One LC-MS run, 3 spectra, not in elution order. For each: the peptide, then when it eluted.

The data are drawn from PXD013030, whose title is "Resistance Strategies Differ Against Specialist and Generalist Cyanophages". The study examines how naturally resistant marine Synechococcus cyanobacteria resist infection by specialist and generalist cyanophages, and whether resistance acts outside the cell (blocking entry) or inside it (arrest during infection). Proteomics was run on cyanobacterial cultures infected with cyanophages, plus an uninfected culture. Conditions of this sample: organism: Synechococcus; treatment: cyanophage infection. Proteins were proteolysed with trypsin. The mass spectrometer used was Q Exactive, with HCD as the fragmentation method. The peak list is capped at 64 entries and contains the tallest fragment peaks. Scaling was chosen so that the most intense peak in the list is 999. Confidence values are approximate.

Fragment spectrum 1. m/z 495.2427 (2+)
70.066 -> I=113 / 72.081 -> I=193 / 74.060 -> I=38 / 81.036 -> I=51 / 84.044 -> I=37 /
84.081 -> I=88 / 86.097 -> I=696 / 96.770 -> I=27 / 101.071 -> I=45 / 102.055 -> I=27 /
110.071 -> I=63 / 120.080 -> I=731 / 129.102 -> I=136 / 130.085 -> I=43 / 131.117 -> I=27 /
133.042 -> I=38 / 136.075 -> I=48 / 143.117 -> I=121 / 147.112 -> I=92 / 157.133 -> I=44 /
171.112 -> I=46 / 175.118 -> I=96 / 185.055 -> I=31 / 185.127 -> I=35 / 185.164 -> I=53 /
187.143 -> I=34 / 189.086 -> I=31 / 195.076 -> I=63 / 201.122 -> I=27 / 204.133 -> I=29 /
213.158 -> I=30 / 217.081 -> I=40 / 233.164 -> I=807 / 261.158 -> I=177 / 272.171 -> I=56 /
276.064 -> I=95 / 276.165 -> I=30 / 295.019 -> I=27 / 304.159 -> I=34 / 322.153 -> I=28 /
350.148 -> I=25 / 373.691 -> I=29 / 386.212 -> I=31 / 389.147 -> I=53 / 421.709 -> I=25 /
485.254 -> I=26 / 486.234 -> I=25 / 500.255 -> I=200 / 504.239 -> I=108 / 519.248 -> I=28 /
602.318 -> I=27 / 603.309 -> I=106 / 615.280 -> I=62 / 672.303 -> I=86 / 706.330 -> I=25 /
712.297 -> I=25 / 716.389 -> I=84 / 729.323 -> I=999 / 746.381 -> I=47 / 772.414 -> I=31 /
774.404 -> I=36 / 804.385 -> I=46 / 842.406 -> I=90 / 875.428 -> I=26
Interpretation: FLGGN[Deamidated]NNPR [0.98]
Peak assignments: {"Imm-P": 70.07, "Imm-L/I": 86.10, "Imm-F": 120.08, "internal LG-CO": 143.12, "internal LG": 171.11, "y1": 175.12, "a2": 233.16, "b2": 261.16, "y2": 272.17, "y3": 386.21, "y8²⁺": 421.71, "prec-H2O²⁺": 486.23, "y4": 500.26, "y5": 615.28, "y6": 672.30, "y7-NH3": 712.30, "y7": 729.32, "y8": 842.41}
Eluted at 80.3 min

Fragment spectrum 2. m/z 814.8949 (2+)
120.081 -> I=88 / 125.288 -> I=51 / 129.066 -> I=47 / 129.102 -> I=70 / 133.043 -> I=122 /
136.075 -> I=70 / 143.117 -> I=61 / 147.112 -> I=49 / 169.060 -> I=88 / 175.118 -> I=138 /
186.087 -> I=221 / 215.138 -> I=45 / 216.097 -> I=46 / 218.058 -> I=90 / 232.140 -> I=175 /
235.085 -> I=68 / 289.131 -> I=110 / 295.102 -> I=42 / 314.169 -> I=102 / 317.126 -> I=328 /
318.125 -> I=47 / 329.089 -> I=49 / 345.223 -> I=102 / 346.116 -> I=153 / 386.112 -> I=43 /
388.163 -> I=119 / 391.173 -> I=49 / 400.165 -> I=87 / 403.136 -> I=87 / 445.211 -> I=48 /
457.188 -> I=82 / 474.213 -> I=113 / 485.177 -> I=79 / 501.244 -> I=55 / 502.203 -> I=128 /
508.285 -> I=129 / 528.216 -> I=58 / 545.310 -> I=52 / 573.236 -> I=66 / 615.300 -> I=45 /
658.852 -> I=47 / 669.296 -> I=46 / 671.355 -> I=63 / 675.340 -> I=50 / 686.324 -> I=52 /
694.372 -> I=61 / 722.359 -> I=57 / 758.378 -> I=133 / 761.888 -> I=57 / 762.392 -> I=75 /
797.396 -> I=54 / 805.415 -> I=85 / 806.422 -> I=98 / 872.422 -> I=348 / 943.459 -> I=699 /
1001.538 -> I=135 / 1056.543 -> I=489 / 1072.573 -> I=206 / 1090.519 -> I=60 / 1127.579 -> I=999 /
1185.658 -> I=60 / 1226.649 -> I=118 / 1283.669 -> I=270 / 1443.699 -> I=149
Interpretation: GQC[Carbamidomethyl]GVALANSYYLGR [0.99]
Peak assignments: {"Imm-C(cam)": 133.04, "Imm-Y": 136.08, "b2-NH3": 169.06, "y1": 175.12, "b2": 186.09, "internal C[Carbamidomethyl]G": 218.06, "y2": 232.14, "internal C[Carbamidomethyl]GV": 317.13, "a3": 318.13, "b3-NH3": 329.09, "y3": 345.22, "b3": 346.12, "b4-NH3": 386.11, "internal C[Carbamidomethyl]GVA": 388.16, "b4": 403.14, "a5": 474.21, "b5-NH3": 485.18, "b5": 502.20, "y4": 508.29, "b7-NH3": 669.30, "y5": 671.36, "b7": 686.32, "y13²⁺": 722.36, "y6": 758.38, "y7": 872.42, "y8": 943.46, "y9": 1056.54, "y10": 1127.58, "y11": 1226.65, "y12": 1283.67, "y13": 1443.70}
Eluted at 152.8 min

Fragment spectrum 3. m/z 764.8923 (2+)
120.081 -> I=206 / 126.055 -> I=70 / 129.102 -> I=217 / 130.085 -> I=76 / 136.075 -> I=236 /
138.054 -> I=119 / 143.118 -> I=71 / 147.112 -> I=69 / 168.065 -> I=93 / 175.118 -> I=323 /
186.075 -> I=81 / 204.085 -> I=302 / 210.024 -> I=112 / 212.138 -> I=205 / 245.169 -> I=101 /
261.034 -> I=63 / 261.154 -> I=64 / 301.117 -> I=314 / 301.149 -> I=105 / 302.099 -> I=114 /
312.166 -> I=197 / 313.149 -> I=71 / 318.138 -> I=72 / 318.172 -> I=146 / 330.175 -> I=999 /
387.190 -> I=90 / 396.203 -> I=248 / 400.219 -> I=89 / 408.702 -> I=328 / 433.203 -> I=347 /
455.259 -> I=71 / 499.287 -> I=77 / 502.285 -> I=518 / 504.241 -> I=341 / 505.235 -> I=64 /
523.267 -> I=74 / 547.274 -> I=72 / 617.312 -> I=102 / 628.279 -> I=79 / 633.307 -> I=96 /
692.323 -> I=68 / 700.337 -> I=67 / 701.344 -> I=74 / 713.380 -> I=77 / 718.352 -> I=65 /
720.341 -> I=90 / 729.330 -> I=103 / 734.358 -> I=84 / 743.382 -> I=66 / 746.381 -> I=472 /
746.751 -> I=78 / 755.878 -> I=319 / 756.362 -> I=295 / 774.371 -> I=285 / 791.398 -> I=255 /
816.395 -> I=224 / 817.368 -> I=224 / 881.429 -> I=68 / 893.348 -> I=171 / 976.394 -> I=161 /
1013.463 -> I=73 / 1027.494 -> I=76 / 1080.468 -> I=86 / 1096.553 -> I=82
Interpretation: ATGAVVVDQAN[Deamidated]GNRR [0.99]
Peak assignments: {"y1": 175.12, "b4": 301.15, "b5": 400.22, "y7²⁺": 408.70, "b6": 499.29, "y4": 502.29, "y5": 617.31, "b8": 713.38, "prec-H2O²⁺": 755.88, "y7": 816.40, "y9-NH3": 1013.46, "b11": 1027.49}
Eluted at 73.4 min